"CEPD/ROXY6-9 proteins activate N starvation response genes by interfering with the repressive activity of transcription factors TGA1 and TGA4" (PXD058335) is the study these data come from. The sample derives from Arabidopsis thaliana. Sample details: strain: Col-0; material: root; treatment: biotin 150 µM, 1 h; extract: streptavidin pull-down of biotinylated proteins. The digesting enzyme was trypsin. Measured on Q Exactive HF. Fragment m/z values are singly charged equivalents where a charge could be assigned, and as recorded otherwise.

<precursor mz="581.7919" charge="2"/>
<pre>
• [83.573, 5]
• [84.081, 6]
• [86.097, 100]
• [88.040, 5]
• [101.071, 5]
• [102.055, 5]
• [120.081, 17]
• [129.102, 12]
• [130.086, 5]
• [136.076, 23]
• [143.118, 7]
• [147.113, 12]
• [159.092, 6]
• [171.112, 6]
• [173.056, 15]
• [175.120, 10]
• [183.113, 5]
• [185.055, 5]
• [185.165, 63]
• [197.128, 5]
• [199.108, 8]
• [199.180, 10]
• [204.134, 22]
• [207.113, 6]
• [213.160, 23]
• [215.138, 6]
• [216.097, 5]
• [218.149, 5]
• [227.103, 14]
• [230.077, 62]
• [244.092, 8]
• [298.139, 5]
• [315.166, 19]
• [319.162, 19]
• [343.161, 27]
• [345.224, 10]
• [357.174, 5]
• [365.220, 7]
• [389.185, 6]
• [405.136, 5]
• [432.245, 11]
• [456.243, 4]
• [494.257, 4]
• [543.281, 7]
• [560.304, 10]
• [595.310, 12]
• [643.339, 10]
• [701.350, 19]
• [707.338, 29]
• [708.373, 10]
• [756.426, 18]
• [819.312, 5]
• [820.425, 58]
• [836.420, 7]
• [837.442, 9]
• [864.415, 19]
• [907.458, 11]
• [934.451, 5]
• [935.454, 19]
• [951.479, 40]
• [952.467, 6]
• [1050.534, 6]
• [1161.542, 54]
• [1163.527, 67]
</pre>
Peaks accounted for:
| m/z | ion |
|---|---|
| 147.113 | y1 |
| 204.134 | y2 |
| 319.162 | y3 |
| 432.245 | y4 |
| 560.304 | y5 |
| 707.338 | y6 |
| 820.425 | y7 |
| 173.056 | b2 |
| 230.077 | b3 |
| 343.161 | b4 |
| 456.243 | b5 |
| 129.102 | y1-H2O |
| 130.086 | y1-NH3 |
| 543.281 | y5-NH3 |
| 643.339 | y6-CH4SO |
| 756.426 | y7-CH4SO |
| 88.040 | a1 |
| 315.166 | a4 |
| 357.174 | internal QLD |
| 389.185 | internal LM(ox)Q |
| 84.081 | imm K-NH3 |
| 86.097 | imm L/I |
| 101.071 | imm Q |
Candidate: DGGLLM(ox)QLDGK (99%)
Modified residues: oxidation on M6
Theoretical neutral mass: 1161.5700 Da
Precursor error: -0.6 ppm
Bonds covered: 9 of 10
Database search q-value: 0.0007
Observed mass: 1161.569 Da
Order not fixed by the main ion series: D1-G2